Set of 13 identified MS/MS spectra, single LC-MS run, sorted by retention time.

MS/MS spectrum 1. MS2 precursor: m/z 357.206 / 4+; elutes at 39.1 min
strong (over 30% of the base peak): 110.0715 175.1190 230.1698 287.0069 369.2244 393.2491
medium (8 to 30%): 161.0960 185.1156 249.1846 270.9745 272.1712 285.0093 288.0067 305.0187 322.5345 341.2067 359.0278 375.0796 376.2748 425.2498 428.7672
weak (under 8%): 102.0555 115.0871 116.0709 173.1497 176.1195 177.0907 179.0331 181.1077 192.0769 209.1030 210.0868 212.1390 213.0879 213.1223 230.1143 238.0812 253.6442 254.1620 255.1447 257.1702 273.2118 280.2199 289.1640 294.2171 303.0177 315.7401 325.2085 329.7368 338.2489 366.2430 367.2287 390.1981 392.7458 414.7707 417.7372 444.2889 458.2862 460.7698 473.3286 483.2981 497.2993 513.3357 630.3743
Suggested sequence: (+229.16)-K(+229.16)M(+15.99)DAHPPR
Confidence: confident, 99%
Close rivals: n/a
Annotation:
175.12 → y1
272.17 → y2
369.22 → y3
185.12 → y3^2+
253.64 → y4^2+
289.16 → y5^2+
294.22 → b1^2+
425.25 → b3^2+
460.77 → b4^2+
254.16 → y2-H2O
255.14 → y2-NH3
341.21 → p-CH4SO^4+
110.07 → imm. H
230.17 → tag ion

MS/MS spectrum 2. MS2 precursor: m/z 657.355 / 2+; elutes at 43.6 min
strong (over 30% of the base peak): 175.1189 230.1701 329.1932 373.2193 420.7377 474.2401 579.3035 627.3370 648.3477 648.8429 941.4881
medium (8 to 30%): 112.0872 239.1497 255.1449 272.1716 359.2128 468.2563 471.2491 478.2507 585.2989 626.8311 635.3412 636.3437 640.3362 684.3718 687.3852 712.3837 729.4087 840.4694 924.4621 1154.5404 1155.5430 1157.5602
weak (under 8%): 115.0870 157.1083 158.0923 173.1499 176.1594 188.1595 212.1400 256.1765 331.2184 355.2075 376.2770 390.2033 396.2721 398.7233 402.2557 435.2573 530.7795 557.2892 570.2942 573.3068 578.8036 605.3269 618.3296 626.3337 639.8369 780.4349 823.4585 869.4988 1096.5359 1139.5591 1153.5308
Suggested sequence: (+229.16)-EDVRPDTPR
Confidence: confident, 99%
Close rivals: n/a
Annotation:
175.12 → y1
272.17 → y2
373.22 → y3
585.30 → y5
840.47 → y7
420.74 → y7^2+
478.25 → y8^2+
359.21 → b1
474.24 → b2
573.31 → b3
729.41 → b4
941.49 → b6
471.25 → b6^2+
570.29 → b8^2+
157.11 → y1-H2O
158.09 → y1-NH3
255.14 → y2-NH3
355.21 → y3-H2O
712.38 → b4-NH3
924.46 → b6-NH3
331.22 → a1
648.35 → p-H2O^2+
648.84 → p-NH3^2+
256.18 → int. VR
468.26 → int. DVRP
112.09 → imm. R-NH3
230.17 → tag ion

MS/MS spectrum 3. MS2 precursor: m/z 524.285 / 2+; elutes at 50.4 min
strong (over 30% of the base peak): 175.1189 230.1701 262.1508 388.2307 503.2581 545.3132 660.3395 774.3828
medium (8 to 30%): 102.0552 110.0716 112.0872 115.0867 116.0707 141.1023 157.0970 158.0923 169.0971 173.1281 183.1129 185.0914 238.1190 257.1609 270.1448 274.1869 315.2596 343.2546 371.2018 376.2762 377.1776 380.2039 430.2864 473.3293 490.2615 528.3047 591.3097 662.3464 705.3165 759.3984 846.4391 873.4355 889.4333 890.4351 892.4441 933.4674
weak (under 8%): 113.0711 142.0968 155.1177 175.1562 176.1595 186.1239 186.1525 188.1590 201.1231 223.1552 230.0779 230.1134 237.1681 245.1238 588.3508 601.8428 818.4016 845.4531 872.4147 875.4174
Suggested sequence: (+229.16)-ISDDNVR
Confidence: confident, 99%
Close rivals: n/a
Annotation:
175.12 → y1
274.19 → y2
388.23 → y3
503.26 → y4
705.32 → y6
343.25 → b1
430.29 → b2
545.31 → b3
660.34 → b4
774.38 → b5
158.09 → y1-NH3
257.16 → y2-NH3
371.20 → y3-NH3
315.26 → a1
112.09 → imm. R-NH3
230.17 → tag ion

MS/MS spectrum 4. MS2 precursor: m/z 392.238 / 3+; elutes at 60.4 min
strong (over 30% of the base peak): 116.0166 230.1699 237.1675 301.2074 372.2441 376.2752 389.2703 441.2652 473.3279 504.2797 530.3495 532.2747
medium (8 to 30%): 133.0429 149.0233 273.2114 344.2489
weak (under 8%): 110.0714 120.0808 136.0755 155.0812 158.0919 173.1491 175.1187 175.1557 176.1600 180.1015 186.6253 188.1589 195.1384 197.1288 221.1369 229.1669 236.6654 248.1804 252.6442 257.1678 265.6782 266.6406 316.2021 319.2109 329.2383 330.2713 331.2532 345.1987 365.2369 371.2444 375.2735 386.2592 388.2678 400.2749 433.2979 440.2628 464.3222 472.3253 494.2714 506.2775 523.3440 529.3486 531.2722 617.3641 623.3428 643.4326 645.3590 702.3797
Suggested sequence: (+229.16)-AAC(+57.02)LGPK(+229.16)
Confidence: confident, 99%
Close rivals: n/a
Annotation:
376.28 → y1
473.33 → y2
237.17 → y2^2+
530.35 → y3
265.68 → y3^2+
643.43 → y4
301.21 → b1
372.24 → b2
532.27 → b3
645.36 → b4
702.38 → b5
257.17 → y3-NH3^2+
273.21 → a1
344.25 → a2
504.28 → a3
617.36 → a4
155.08 → int. GP
133.04 → imm. C(cam)
230.17 → tag ion

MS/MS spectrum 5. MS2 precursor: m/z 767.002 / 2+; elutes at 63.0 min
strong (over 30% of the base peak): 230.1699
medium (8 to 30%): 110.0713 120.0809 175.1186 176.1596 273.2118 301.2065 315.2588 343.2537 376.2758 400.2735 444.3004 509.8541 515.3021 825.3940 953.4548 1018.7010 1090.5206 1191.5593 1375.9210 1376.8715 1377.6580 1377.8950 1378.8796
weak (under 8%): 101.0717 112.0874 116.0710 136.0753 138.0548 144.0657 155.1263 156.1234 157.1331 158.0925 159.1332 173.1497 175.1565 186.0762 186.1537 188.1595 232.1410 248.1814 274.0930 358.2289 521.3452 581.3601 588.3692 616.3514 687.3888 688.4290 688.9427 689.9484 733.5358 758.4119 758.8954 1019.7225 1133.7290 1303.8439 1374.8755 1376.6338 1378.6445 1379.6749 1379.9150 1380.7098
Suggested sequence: (+229.16)-AVDTALK(+229.16)K(+229.16)
Confidence: confident, 99%
Close rivals: n/a
Annotation:
376.28 → y1
733.54 → y2
1018.70 → y5
509.85 → y5^2+
1133.73 → y6
301.21 → b1
400.27 → b2
515.30 → b3
616.35 → b4
687.39 → b5
273.21 → a1
230.17 → tag ion

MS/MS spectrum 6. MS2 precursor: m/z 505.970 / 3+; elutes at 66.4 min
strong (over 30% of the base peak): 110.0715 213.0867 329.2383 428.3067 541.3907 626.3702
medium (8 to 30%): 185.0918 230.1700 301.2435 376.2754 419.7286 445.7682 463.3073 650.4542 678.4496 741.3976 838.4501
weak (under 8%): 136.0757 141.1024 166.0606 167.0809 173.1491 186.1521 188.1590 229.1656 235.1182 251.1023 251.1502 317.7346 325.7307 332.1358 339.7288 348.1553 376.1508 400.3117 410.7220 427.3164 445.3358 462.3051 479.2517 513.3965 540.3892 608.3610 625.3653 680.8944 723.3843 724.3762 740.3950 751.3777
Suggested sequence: (+229.16)-VVLHPDYSK(+229.16)
Confidence: confident, 99%
Close rivals: n/a
Annotation:
376.28 → y1
463.31 → y2
626.37 → y3
741.40 → y4
838.45 → y5
419.73 → y5^2+
329.24 → b1
428.31 → b2
541.39 → b3
678.45 → b4
339.73 → b4^2+
445.77 → b6^2+
608.36 → y3-H2O
723.38 → y4-H2O
724.38 → y4-NH3
410.72 → y5-H2O^2+
479.25 → y6-H2O^2+
301.24 → a1
400.31 → a2
513.40 → a3
650.45 → a4
185.09 → int. PD-CO
213.09 → int. PD
235.12 → int. HP
251.10 → int. YS
251.15 → int. LH
376.15 → int. PDY
110.07 → imm. H
136.08 → imm. Y
230.17 → tag ion

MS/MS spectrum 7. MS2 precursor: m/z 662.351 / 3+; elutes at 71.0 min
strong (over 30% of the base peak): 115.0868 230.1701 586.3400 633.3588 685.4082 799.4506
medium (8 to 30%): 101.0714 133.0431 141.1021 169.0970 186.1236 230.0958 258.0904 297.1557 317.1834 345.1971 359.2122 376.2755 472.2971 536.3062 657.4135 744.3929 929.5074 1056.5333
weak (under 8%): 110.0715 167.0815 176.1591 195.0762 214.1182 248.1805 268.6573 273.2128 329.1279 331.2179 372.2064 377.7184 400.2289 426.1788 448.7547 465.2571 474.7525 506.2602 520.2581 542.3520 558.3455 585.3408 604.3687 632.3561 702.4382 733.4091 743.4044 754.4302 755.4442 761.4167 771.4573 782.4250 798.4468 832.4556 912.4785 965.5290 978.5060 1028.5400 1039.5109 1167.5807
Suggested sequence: (+229.16)-ELNVNPC(+57.02)PAQPC(+57.02)K(+229.16)
Confidence: confident, 99%
Close rivals: n/a
Annotation:
376.28 → y1
536.31 → y2
268.66 → y2^2+
633.36 → y3
317.18 → y3^2+
761.42 → y4
832.46 → y5
929.51 → y6
465.26 → y6^2+
359.21 → b1
472.30 → b2
586.34 → b3
685.41 → b4
799.45 → b5
1056.53 → b7
743.40 → y4-H2O
744.39 → y4-NH3
912.48 → y6-NH3
782.43 → b5-NH3
1039.51 → b7-NH3
331.22 → a1
558.35 → a3
657.41 → a4
771.46 → a5
1028.54 → a7
141.10 → int. PA-CO
169.10 → int. PA
186.12 → int. NV-CO
214.12 → int. NV
230.10 → int. PC(+57.02)-CO
258.09 → int. PC(+57.02)
297.16 → int. PAQ
329.13 → int. C(+57.02)PA
426.18 → int. PC(+57.02)PA
101.07 → imm. Q
133.04 → imm. C(cam)
230.17 → tag ion

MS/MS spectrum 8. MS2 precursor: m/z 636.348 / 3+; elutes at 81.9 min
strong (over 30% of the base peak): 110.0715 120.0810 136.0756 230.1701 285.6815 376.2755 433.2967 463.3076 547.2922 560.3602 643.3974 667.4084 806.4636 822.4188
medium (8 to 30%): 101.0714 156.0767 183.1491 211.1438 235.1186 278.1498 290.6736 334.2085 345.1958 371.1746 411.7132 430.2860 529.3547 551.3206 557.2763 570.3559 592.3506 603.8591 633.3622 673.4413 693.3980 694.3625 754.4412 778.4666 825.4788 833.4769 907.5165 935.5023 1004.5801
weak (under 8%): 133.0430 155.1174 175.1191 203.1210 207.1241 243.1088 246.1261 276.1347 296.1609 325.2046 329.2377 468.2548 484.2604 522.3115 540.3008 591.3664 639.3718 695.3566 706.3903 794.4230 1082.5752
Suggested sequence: (+229.16)-STEFQLFASPHGK(+229.16)
Confidence: probable, 90%
Close rivals: n/a
Annotation:
376.28 → y1
433.30 → y2
570.36 → y3
285.68 → y3^2+
667.41 → y4
334.21 → y4^2+
754.44 → y5
825.48 → y6
547.29 → b3
694.36 → b4
822.42 → b5
935.50 → b6
1082.58 → b7
794.42 → a5
207.12 → int. PH-CO
235.12 → int. PH
276.13 → int. FQ
101.07 → imm. Q
110.07 → imm. H
120.08 → imm. F
230.17 → tag ion

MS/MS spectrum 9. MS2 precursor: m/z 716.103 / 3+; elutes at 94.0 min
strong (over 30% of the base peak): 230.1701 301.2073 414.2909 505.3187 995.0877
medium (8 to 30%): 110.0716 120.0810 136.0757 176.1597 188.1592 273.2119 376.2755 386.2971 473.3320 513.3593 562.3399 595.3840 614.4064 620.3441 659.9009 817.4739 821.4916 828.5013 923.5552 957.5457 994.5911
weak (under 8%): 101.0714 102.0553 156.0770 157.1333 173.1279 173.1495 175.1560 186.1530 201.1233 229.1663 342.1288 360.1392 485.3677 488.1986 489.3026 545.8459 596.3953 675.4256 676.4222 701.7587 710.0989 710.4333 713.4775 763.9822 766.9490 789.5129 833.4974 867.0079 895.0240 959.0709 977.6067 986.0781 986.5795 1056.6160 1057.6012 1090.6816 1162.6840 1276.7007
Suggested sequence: (+229.16)-ALVTVDEVLK(+229.16)DEK(+229.16)
Confidence: confident, 99%
Close rivals: n/a
Annotation:
376.28 → y1
505.32 → y2
620.34 → y3
977.61 → y4
489.30 → y4^2+
1090.68 → y5
545.85 → y5^2+
595.38 → y6^2+
659.90 → y7^2+
766.95 → y9^2+
817.47 → y10^2+
867.01 → y11^2+
923.56 → y12^2+
301.21 → b1
414.29 → b2
513.36 → b3
614.41 → b4
713.48 → b5
828.50 → b6
957.55 → b7
1056.62 → b8
763.98 → b10^2+
821.49 → b11^2+
596.40 → b4-H2O
273.21 → a1
386.30 → a2
485.37 → a3
710.10 → p-H2O^3+
710.43 → p-NH3^3+
173.13 → int. VT-CO
201.12 → int. VT
102.06 → imm. E
230.17 → tag ion

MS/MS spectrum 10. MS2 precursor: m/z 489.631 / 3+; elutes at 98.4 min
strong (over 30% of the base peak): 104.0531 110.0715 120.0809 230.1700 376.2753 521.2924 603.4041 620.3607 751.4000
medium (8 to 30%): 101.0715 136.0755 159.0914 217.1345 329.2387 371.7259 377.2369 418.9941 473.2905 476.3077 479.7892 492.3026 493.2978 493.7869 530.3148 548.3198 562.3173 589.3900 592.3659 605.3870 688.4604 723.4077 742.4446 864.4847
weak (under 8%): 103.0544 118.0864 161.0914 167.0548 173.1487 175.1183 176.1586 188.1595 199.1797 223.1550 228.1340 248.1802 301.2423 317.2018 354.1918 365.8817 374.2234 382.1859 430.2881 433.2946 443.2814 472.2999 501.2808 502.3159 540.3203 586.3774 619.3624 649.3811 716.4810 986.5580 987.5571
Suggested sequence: (+229.16)-SGFVMLLNK(+229.16)
Confidence: confident, 99%
Close rivals: n/a
Annotation:
376.28 → y1
603.40 → y3
716.48 → y4
317.20 → b1
374.22 → b2
521.29 → b3
620.36 → b4
751.40 → b5
864.48 → b6
473.29 → y2-NH3
586.38 → y3-NH3
493.30 → a3
592.37 → a4
723.41 → a5
228.13 → int. LN
104.05 → imm. M
120.08 → imm. F
230.17 → tag ion

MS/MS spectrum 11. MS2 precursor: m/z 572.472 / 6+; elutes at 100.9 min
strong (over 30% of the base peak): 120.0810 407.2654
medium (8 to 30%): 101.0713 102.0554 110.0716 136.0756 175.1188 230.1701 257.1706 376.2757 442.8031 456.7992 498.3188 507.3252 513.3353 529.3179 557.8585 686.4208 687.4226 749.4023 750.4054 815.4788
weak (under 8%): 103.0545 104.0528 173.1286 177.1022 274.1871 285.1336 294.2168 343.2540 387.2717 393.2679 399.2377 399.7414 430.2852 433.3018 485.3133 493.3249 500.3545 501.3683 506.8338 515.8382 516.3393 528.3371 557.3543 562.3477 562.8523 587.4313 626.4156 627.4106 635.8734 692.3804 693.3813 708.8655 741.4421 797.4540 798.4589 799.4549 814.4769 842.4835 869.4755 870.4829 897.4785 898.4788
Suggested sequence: (+229.16)-K(+229.16)PEVTQEQMTVFHEALAC(+57.02)MDLHK(+229.16)
Confidence: probable, 90%
Close rivals: n/a
Annotation:
376.28 → y1
513.34 → y2
257.17 → y2^2+
626.42 → y3
741.44 → y4
708.87 → y10^2+
587.43 → b1
294.22 → b1^2+
407.27 → b3^2+
456.80 → b4^2+
507.33 → b5^2+
635.87 → b7^2+
498.32 → b5-H2O^2+
562.35 → b6-H2O^2+
285.13 → int. FH
101.07 → imm. Q
102.06 → imm. E
104.05 → imm. M
110.07 → imm. H
120.08 → imm. F
230.17 → tag ion
562.85 → b6-H2O^2+ M+1

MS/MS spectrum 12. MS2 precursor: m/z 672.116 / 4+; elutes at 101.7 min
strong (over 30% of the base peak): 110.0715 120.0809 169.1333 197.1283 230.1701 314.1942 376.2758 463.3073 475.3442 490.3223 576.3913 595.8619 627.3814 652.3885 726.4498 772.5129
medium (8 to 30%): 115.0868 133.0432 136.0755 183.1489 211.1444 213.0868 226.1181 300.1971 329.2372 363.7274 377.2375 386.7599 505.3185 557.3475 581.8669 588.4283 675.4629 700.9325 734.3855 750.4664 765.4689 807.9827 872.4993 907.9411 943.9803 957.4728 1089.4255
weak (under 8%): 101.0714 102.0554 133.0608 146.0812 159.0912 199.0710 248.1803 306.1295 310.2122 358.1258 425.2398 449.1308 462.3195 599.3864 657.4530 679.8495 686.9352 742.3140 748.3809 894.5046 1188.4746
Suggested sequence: (+229.16)-FLHVPDTFDGHFDGVPVISK(+229.16)
Confidence: confident, 99%
Close rivals: n/a
Annotation:
376.28 → y1
463.31 → y2
576.39 → y3
675.46 → y4
772.51 → y5
386.76 → y5^2+
377.24 → b1
490.32 → b2
627.38 → b3
314.19 → b3^2+
726.45 → b4
363.73 → b4^2+
679.85 → b10^2+
748.38 → b11^2+
907.94 → b14^2+
957.47 → b15^2+
657.45 → y4-H2O
599.39 → a3
169.13 → int. VP-CO
197.13 → int. VP
213.09 → int. PD
310.21 → int. PVI
110.07 → imm. H
120.08 → imm. F
230.17 → tag ion

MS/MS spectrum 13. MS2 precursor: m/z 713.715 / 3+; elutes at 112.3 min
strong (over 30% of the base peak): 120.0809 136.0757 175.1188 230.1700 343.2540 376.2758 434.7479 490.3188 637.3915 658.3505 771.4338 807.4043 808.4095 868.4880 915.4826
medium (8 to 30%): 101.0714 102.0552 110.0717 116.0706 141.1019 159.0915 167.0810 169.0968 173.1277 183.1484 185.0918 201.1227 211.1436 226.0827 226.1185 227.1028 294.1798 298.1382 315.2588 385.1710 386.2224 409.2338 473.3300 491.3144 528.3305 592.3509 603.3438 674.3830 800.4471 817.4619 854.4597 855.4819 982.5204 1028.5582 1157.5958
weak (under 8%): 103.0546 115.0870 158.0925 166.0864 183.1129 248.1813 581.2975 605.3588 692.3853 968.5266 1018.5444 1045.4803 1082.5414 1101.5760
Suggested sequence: (+229.16)-IFFYDLENPPASEVIR
Confidence: confident, 99%
Close rivals: n/a
Annotation:
175.12 → y1
603.34 → y5
674.38 → y6
771.43 → y7
386.22 → y7^2+
868.49 → y8
434.75 → y8^2+
982.52 → y9
343.25 → b1
490.32 → b2
637.39 → b3
800.45 → b4
915.48 → b5
1028.56 → b6
1157.60 → b7
158.09 → y1-NH3
315.26 → a1
141.10 → int. PA-CO
169.10 → int. PA
385.17 → int. PASE
102.06 → imm. E
120.08 → imm. F
136.08 → imm. Y
230.17 → tag ion

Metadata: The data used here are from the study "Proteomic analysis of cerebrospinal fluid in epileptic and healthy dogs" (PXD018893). The sample under study is from Canis lupus familiaris. Cerebrospinal fluid proteomes of healthy dogs, dogs with idiopathic epilepsy with or without antiepileptic medication, and dogs with seizures due to structural brain abnormalities were compared. Individual samples were TMT-labelled and multiplexed with a pooled internal standard. The digest was prepared with trypsin. Data were collected on Q Exactive Plus.